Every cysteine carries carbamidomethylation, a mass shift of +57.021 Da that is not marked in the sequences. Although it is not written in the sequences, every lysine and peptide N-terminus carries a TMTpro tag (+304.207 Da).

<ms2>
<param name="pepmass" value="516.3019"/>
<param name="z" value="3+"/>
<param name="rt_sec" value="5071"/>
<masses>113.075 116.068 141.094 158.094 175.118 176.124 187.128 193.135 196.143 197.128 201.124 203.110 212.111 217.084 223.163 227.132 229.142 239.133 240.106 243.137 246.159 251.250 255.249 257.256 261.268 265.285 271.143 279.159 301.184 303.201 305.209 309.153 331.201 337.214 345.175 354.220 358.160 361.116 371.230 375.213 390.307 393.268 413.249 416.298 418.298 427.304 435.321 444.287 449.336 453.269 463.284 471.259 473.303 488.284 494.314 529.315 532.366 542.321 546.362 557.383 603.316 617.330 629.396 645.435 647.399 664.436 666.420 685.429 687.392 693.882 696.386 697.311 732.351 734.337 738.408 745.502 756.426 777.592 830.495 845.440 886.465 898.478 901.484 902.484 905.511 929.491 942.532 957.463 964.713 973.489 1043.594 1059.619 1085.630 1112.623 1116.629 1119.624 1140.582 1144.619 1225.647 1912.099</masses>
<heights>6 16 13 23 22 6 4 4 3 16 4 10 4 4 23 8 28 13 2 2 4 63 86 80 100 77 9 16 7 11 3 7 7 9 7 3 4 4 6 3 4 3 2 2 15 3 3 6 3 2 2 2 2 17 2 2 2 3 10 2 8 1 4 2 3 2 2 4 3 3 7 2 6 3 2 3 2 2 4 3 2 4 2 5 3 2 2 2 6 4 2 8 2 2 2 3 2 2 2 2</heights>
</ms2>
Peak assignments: y1-NH3 158.09; y1 175.12; y2 246.16; y6-NH3^2+ 358.16; y4-NH3 471.26; y4 488.28; b2-NH3 557.38; y5 603.32; b3-NH3 685.43; y6 732.35; y7 845.44; y8 973.49; b6 1059.62
Interpretation: RLQIEDLEAR (0.90)
Elemental formula: C60[13C]7H116N18[15N]2O21
Explained intensity: 12%
Cleavages seen: 7 of 9
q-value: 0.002
Neutral mass: 1545.884 Da
Order not shown by the fragments: R1-L2, L7-E8

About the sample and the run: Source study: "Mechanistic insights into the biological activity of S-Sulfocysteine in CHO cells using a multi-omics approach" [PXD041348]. The sample material stems from Cricetulus griseus. Sample conditions: run type: fraction series; strain: CHO-K1 GS; material: cells; extract: tryptic peptides, high pH reversed-phase fraction; fraction: fraction 2. Cleavage enzyme: trypsin. Data were collected on timsTOF Pro.